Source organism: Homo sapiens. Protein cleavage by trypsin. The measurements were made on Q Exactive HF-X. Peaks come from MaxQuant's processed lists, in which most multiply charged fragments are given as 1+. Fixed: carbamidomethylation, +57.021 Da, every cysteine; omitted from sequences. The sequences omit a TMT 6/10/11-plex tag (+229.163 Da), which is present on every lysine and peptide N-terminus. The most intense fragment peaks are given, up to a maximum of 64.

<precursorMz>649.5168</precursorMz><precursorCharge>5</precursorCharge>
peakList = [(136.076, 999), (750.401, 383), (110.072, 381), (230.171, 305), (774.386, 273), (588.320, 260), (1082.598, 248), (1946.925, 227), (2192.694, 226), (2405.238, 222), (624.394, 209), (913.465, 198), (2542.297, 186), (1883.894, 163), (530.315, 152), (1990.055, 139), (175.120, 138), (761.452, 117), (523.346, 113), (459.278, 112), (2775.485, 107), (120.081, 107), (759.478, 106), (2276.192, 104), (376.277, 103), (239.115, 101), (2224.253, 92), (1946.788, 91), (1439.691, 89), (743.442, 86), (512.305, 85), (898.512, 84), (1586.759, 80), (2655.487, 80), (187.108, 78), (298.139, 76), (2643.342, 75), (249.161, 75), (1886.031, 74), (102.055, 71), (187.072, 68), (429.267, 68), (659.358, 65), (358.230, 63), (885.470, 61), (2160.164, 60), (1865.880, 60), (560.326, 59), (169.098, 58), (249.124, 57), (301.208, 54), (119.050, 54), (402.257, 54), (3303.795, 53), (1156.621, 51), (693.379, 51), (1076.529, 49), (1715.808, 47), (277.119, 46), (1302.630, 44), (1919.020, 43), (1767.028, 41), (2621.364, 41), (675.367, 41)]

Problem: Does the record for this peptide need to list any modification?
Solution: No.

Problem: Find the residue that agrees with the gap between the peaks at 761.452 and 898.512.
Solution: For a gap of 137.060, the match is histidine (H), with residue mass 137.059.

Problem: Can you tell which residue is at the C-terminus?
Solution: Lysine, written K.

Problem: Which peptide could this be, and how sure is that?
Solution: QATYGYYLGNPAEFHDSSDHHTFK, high

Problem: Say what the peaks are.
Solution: imm E (102.06); imm H (110.07); imm F (120.08); imm Y (136.08); internal-PA (169.10); cleaved tag (230.17); internal-HT (239.12); internal-TF (249.12); internal-EF (277.12); internal-PAE (298.14); b1 (358.23); y1 (376.28); b2 (429.27); b3-H2O (512.31); y2 (523.35); b3 (530.32); y3 (624.39); b4-H2O (675.37); b4 (693.38); y4-H2O (743.44); b5 (750.40); y4 (761.45); a6 (885.47); y5 (898.51); b6 (913.47); b7 (1076.53); y9 (1302.63); y10 (1439.69); y11 (1586.76); y12 (1715.81); y14-H2O (1865.88); y14 (1883.89)

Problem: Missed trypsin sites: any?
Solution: Missed sites: 0.